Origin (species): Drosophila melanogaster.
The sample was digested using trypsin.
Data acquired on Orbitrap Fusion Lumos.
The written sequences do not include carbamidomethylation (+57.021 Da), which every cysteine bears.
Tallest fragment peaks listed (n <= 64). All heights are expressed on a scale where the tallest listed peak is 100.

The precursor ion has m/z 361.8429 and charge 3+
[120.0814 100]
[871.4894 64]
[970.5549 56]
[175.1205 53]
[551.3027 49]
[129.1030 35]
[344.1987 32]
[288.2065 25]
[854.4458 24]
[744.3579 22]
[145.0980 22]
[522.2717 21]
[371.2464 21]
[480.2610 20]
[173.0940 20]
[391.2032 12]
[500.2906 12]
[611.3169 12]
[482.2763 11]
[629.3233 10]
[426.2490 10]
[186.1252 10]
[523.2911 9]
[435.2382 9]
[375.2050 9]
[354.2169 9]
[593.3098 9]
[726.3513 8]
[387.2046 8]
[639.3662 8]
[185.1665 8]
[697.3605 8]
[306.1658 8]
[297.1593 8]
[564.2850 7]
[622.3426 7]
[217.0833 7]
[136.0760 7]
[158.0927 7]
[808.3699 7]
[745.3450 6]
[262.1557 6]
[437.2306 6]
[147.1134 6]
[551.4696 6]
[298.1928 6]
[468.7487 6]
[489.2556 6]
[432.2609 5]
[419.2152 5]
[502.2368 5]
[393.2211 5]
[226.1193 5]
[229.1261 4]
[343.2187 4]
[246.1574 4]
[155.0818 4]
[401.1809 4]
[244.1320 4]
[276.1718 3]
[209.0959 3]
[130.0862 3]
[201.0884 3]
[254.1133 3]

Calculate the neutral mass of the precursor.
Result 1082.507 Da; calc: (m/z − 1.00728) × 3.

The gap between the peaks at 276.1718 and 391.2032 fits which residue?
Here the gap is 115.0314, a match for aspartate (D) with its residue mass of 115.0269.

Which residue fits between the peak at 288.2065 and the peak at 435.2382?
With a residue mass of 147.0354, methionine (M) with oxidation matches the gap of 147.0317.

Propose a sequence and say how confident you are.
FKDEEM[+15.9949]IR 0.98

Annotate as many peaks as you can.
F immonium = 120.0814; y1+ = 175.1205; y2+ = 288.2065; y6-CH4SO+ = 744.3579; b3+ = 391.2032; y4-CH4SO+ = 500.2906; y3+ = 435.2382; y4+ = 564.2850; y1-NH3+ = 158.0927; y6+ = 808.3699; b4-H2O+ = 502.2368; b2+ = 276.1718

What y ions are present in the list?
y1, y2, y3, y4 and y6.

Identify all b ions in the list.
b2 and b3.

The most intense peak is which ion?
Peak at m/z 120.0814, assigned F immonium: the immonium ion of phenylalanine.